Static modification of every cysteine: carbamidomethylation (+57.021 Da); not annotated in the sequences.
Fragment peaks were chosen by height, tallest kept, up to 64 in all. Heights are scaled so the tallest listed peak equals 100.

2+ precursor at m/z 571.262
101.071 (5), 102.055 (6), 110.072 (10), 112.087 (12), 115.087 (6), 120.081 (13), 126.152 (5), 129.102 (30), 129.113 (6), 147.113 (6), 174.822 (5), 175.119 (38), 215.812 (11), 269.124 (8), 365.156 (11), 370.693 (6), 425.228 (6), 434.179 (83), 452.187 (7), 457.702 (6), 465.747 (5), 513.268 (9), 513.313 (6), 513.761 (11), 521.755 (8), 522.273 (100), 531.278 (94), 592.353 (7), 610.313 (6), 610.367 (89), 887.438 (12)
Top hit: RLT[+79.9663]CGVAER
Confidence: very strong, 99%
Competing matches: nothing close
Calculated mass: 1140.5111 Da
Intensity explained: 58%
Residues whose order the peaks leave open: R1-C4, G5-E8
Assignments: immonium E (102.055) | immonium R-NH3 (112.087) | a1 (129.113) | y1 (175.119) | b7-H3PO4(2+) (370.693) | b3-NH3 (434.179) | b4-H3PO4 (513.268) | precursor-H3PO4(2+) (522.273) | y5 (531.278) | y8-H3PO4 (887.438)

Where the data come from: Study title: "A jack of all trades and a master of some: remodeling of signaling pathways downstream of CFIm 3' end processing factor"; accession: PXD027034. Origin (species): Homo sapiens. Conditions of this sample: material: cultured cells (cell line). The mass spectrometer was Q Exactive HF.